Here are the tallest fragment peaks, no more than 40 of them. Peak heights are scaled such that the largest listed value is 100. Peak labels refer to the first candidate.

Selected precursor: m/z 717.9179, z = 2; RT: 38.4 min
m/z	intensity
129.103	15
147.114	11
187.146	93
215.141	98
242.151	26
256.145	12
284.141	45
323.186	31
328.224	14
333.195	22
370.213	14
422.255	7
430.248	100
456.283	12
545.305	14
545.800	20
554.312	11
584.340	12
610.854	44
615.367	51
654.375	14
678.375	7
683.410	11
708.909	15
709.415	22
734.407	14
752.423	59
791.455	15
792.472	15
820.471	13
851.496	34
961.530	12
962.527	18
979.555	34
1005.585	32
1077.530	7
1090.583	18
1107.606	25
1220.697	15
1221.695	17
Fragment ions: 147.114 = y1, 333.195 = y2, 430.248 = y3, 615.367 = y5, 752.423 = y6, 851.496 = y7, 979.555 = y8, 1107.606 = y9, 554.312 = y9^2, 1220.697 = y10, 610.854 = y10^2, 215.141 = b2, 328.224 = b3, 456.283 = b4, 584.340 = b5, 683.410 = b6, 820.471 = b7, 1005.585 = b9, 129.103 = y1-H2O, 962.527 = y8-NH3, 1090.583 = y9-NH3, 545.800 = y9-NH3^2, 187.146 = a2, 708.909 = prec-H2O^2, 709.415 = prec-NH3^2, 242.151 = internal LQ, 256.145 = internal PW-CO, 284.141 = internal PW, 323.186 = internal HGK, 370.213 = internal LQQ, 422.255 = internal VHGK, 1221.695 = y10 isotope
Ranked matches:
1. TLLQQVHGKPWK	almost certain, 99%
Chemical formula: C67H107N19O16; Precursor mass error: +4.8 ppm; Bond coverage: 9 of 11; From protein: tRNA wybutosine-synthesizing protein 2 homolog (TRMT12, Q53H54); Position in protein: 405-416; Taxon: Homo sapiens; Measured neutral mass: 1433.821 Da

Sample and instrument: The sample under study is from Homo sapiens. Method used for fragmentation: HCD.